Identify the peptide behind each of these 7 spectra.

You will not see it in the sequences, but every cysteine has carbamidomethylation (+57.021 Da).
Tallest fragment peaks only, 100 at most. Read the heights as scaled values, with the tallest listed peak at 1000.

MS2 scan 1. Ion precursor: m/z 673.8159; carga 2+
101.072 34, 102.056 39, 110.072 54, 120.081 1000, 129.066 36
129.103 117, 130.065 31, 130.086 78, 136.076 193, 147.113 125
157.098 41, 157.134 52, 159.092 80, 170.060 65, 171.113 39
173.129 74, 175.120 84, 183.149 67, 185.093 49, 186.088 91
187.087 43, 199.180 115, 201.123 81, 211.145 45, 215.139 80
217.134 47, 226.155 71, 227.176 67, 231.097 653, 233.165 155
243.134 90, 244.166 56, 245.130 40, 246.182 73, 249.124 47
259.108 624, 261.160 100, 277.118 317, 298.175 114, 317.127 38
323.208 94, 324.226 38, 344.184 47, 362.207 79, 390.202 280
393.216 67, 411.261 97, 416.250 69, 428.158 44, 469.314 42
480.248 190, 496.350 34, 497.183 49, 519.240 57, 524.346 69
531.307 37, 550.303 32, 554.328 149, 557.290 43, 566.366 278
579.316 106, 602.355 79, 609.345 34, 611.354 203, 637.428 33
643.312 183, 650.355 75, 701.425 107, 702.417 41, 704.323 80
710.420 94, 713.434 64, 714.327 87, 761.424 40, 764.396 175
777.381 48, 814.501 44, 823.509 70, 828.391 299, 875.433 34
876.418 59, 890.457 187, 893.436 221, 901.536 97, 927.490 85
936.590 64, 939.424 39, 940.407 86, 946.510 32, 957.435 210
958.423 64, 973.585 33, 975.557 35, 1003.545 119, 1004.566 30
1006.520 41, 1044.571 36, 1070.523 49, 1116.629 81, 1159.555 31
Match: (+42.01)-SFLENAYSM(+15.99)VK (prob. 99%)
Peak assignments:
* 102.056 = a1
* 120.081 = imm(F)
* 129.103 = y1-H2O
* 130.086 = y1-NH3
* 136.076 = imm(Y)
* 147.113 = y1
* 246.182 = y2
* 249.124 = a2
* 259.108 = b2-H2O
* 277.118 = b2
* 362.207 = a3
* 390.202 = b3
* 393.216 = y3
* 416.250 = y4-CH4SO
* 480.248 = y4
* 519.240 = b4
* 579.316 = y5-CH4SO
* 643.312 = y5
* 650.355 = y6-CH4SO
* 704.323 = b6
* 764.396 = y7-CH4SO
* 828.391 = y7
* 893.436 = y8-CH4SO
* 939.424 = y8-H2O
* 940.407 = y8-NH3
* 957.435 = y8
* 1006.520 = y9-CH4SO
* 1070.523 = y9

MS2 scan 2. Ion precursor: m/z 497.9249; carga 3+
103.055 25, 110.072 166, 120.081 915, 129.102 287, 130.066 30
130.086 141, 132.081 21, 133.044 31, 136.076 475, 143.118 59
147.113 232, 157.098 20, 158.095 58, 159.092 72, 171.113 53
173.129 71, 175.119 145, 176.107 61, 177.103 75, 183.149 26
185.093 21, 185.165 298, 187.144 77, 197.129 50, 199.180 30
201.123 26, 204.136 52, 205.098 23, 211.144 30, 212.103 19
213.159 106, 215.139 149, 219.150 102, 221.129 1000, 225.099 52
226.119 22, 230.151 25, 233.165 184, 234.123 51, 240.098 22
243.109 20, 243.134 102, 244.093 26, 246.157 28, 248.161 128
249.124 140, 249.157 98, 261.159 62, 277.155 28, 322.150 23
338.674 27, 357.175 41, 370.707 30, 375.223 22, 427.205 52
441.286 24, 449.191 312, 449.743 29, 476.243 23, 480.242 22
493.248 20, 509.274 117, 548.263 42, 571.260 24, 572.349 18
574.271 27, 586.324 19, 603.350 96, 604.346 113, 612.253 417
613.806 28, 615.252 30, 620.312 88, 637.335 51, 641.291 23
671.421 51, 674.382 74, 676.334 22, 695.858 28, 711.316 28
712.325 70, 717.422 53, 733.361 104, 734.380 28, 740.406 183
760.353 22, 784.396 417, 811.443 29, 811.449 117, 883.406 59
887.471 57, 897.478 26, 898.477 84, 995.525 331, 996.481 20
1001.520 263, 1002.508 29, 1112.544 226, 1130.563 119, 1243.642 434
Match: TFLENFHNQLTK (prob. 99%)
Peak assignments:
* 110.072 = imm(H)
* 120.081 = imm(F)
* 129.102 = y1-H2O
* 130.086 = y1-NH3
* 147.113 = y1
* 187.144 = internal LT-CO
* 197.129 = internal LT-H2O
* 215.139 = internal LT
* 221.129 = a2
* 230.151 = y2-H2O
* 233.165 = internal FL-CO
* 243.109 = internal NQ
* 243.134 = internal LE
* 244.093 = internal EN
* 248.161 = y2
* 249.124 = b2
* 261.159 = internal FL
* 357.175 = internal LEN
* 370.707 = y6++
* 586.324 = y5-NH3
* 603.350 = y5
* 613.806 = b10-H2O++
* 695.858 = y11++
* 740.406 = y6
* 887.471 = y7
* 1001.520 = y8
* 1112.544 = y9-H2O
* 1130.563 = y9
* 1243.642 = y10

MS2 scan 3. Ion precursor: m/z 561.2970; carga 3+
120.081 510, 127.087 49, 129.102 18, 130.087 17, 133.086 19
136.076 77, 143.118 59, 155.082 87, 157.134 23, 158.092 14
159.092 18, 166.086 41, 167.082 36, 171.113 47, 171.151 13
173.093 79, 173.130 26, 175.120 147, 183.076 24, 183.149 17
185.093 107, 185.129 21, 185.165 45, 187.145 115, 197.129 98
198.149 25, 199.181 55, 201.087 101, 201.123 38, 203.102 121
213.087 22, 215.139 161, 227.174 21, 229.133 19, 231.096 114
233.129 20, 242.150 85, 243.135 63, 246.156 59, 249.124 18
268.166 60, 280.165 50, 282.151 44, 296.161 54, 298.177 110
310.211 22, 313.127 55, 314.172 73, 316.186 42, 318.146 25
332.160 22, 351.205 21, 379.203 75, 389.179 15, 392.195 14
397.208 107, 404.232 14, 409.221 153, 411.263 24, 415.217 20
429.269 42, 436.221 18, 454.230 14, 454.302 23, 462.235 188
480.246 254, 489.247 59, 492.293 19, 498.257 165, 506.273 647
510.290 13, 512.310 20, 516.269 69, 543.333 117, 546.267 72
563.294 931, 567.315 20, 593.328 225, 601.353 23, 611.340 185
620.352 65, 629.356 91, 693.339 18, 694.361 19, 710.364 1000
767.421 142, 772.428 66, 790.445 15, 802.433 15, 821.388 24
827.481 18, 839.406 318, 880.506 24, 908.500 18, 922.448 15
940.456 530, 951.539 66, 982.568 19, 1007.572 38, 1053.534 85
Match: EALTTLITEFGPYAR (prob. 99%)
Peak assignments:
* 120.081 = imm(F)
* 127.087 = internal GP-CO
* 136.076 = imm(Y)
* 155.082 = internal GP
* 157.134 = internal AL-CO
* 158.092 = y1-NH3
* 173.093 = a2
* 175.120 = y1
* 183.076 = b2-H2O
* 185.093 = internal TT-H2O
* 185.129 = internal AL
* 187.145 = internal LT-CO
* 197.129 = internal LT-H2O
* 199.181 = internal LI-CO
* 201.087 = b2
* 203.102 = internal TT
* 213.087 = internal TE-H2O
* 215.139 = internal LT
* 227.174 = internal LI
* 229.133 = y2-NH3
* 231.096 = internal TE
* 246.156 = y2
* 282.151 = y5++
* 296.161 = b3-H2O
* 298.177 = internal LTT-H2O
* 314.172 = b3
* 316.186 = internal LTT
* 318.146 = internal GPY
* 332.160 = internal PYA
* 392.195 = y3-NH3
* 397.208 = b4-H2O
* 409.221 = y3
* 415.217 = b4
* 429.269 = internal LTTL
* 489.247 = y4-NH3
* 498.257 = b5-H2O
* 506.273 = y4
* 516.269 = b5
* 546.267 = y5-NH3
* 563.294 = y5
* 601.353 = a6
* 611.340 = b6-H2O
* 629.356 = b6
* 693.339 = y6-NH3
* 710.364 = y6
* 821.388 = y7-H2O
* 839.406 = y7
* 922.448 = y8-H2O
* 940.456 = y8
* 1053.534 = y9

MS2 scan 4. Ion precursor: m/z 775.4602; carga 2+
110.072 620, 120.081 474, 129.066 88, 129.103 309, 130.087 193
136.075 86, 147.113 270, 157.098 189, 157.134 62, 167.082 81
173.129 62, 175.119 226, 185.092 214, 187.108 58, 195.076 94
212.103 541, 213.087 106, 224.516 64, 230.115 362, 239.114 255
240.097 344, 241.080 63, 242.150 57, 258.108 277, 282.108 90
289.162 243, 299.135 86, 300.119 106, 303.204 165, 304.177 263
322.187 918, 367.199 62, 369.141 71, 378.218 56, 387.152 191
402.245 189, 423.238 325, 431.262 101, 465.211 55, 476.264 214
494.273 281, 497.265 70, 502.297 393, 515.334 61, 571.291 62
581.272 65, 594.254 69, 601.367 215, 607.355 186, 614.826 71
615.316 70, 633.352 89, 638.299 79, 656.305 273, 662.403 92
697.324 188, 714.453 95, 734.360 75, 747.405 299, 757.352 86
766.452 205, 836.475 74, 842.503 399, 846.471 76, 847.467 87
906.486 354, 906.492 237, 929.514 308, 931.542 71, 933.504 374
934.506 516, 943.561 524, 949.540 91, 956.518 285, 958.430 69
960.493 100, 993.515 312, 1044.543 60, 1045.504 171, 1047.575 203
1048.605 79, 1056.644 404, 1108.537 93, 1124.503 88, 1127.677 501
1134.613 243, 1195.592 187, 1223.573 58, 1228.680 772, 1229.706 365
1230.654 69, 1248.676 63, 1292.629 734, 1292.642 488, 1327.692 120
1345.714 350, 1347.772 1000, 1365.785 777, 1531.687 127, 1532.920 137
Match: ALHTALTQIVAQGVK (prob. 99%)
Peak assignments:
* 110.072 = imm(H)
* 129.103 = y1-H2O
* 130.087 = y1-NH3
* 147.113 = y1
* 157.134 = a2
* 303.204 = y3
* 304.177 = b3-H2O
* 322.187 = b3
* 423.238 = b4
* 431.262 = y4
* 476.264 = b5-H2O
* 494.273 = b5
* 502.297 = y5
* 601.367 = y6
* 607.355 = b6
* 714.453 = y7
* 766.452 = p-H2O++
* 836.475 = b8
* 842.503 = y8
* 931.542 = b9-H2O
* 943.561 = y9
* 949.540 = b9
* 1048.605 = b10
* 1056.644 = y10
* 1127.677 = y11
* 1229.706 = b12-H2O
* 1347.772 = y13-H2O
* 1365.785 = y13

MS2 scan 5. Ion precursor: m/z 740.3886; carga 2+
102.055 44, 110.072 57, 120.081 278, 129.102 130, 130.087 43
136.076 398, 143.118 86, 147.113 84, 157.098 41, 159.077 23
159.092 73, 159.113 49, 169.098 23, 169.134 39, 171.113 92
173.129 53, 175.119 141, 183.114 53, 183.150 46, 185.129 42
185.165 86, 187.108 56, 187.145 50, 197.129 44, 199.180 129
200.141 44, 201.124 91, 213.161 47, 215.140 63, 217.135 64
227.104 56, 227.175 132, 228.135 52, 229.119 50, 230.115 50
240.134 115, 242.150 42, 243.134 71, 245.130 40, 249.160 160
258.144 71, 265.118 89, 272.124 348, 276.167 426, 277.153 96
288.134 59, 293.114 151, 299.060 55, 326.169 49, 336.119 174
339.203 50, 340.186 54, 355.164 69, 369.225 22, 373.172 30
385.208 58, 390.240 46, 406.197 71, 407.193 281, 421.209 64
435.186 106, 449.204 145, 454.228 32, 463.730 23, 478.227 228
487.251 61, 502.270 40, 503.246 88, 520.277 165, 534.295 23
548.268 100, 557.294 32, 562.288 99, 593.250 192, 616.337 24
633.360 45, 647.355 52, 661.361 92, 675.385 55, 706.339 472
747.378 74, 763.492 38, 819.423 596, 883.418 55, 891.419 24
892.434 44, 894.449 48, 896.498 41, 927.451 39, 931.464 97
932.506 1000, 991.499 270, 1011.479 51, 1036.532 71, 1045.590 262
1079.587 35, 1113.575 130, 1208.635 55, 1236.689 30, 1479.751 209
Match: VGDYILLIDSDTR (prob. 99%)
Peak assignments:
* 129.102 = a2
* 136.076 = imm(Y)
* 157.098 = b2
* 175.119 = y1
* 199.180 = internal IL-CO
* 201.124 = internal ID-CO
* 227.175 = internal IL
* 229.119 = internal ID
* 249.160 = internal YI-CO
* 272.124 = b3
* 276.167 = y2
* 277.153 = internal YI
* 336.119 = internal GDY
* 390.240 = internal YIL
* 407.193 = a4
* 435.186 = b4
* 449.204 = internal GDYI
* 478.227 = y4
* 520.277 = a5
* 548.268 = b5
* 593.250 = y5
* 633.360 = a6
* 661.361 = b6
* 706.339 = y6
* 819.423 = y7
* 932.506 = y8
* 1045.590 = y9

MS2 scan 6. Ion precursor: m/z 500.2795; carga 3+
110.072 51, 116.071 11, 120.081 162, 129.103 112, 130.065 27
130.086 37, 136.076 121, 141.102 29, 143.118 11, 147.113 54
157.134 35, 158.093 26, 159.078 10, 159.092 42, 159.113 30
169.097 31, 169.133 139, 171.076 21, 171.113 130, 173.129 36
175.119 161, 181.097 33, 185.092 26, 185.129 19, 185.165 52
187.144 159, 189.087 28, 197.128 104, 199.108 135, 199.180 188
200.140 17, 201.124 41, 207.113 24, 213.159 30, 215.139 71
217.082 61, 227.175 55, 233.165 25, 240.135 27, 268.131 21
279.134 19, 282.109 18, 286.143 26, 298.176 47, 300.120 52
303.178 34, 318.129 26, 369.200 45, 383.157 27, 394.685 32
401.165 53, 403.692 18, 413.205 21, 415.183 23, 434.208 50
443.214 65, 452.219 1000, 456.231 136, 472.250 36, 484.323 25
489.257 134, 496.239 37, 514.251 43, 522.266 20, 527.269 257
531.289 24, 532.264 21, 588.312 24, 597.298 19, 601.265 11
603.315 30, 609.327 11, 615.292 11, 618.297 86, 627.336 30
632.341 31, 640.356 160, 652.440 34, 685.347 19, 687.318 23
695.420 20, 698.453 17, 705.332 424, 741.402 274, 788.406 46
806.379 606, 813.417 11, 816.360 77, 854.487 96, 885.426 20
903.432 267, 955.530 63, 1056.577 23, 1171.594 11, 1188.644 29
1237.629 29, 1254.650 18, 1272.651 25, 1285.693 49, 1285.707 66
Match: ILTDTTLTLASGHR (prob. 99%)
Peak assignments:
* 110.072 = imm(H)
* 158.093 = y1-NH3
* 175.119 = y1
* 199.180 = a2
* 227.175 = b2
* 300.120 = internal TDT-H2O
* 318.129 = internal TDT
* 369.200 = y3
* 456.231 = y4
* 527.269 = y5
* 627.336 = b6-H2O
* 640.356 = y6
* 741.402 = y7
* 854.487 = y8
* 955.530 = y9
* 1056.577 = y10
* 1171.594 = y11
* 1254.650 = y12-H2O
* 1272.651 = y12

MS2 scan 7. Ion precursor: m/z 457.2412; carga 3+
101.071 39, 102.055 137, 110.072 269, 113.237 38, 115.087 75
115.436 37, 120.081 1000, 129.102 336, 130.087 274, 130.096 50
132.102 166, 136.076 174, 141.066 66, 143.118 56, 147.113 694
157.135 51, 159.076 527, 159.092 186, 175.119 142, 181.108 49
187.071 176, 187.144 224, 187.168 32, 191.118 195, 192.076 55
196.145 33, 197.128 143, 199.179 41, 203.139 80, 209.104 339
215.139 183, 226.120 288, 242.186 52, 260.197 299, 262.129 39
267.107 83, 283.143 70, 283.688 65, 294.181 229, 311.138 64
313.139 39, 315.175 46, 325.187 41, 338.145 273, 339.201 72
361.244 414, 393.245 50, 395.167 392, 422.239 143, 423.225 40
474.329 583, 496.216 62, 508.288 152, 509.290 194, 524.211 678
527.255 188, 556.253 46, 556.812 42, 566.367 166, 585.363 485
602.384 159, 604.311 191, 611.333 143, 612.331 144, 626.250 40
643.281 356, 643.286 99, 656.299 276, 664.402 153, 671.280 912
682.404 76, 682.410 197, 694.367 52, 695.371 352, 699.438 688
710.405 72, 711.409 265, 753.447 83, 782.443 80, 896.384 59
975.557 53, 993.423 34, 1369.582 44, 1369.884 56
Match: DAAHEFPQLTIK (prob. 99%)
Peak assignments:
* 101.071 = imm(Q)
* 102.055 = imm(E)
* 110.072 = imm(H)
* 120.081 = imm(F)
* 129.102 = y1-H2O
* 130.087 = y1-NH3
* 147.113 = y1
* 159.076 = a2
* 181.108 = internal AH-CO
* 187.071 = b2
* 187.144 = internal LT-CO
* 197.128 = internal LT-H2O
* 209.104 = internal AH
* 215.139 = internal LT
* 226.120 = internal PQ
* 242.186 = y2-H2O
* 260.197 = y2
* 267.107 = internal HE
* 338.145 = internal AHE
* 339.201 = internal PQL
* 361.244 = y3
* 395.167 = b4
* 474.329 = y4
* 496.216 = a5
* 524.211 = b5
* 556.812 = y9++
* 585.363 = y5-NH3
* 602.384 = y5
* 643.286 = a6
* 671.280 = b6
* 682.410 = y6-NH3
* 699.438 = y6
* 896.384 = b8
* 975.557 = y8

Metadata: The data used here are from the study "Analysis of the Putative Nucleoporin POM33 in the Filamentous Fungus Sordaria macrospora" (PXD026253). Taxon: Sordaria macrospora. The study asks which proteins interact with the putative nucleoporin POM33 in Sordaria macrospora, and whether it anchors the STRIPAK complex. TagRFP-T pulldowns from a POM33-TagRFP-T complemented deletion strain were compared with a free TagRFP-T control strain, with three biological replicates in two independent experiments, followed by label-free quantification. Mycelium grown 3 d in liquid BMM; anti-TagRFP-T immunoprecipitation on Protein G Dynabeads; SDS-PAGE, lanes cut into 4 pieces, tryptic in-gel digestion, C18 StageTips; nanoLC C18 94 min gradient, Q Exactive HF, top10 HCD DDA; MaxQuant LFQ. Enzymatic digestion was performed using trypsin. What were the spectra measured on? Q Exactive HF. Processing: isotope clusters collapsed and converted to charge 1; other peaks left as measured.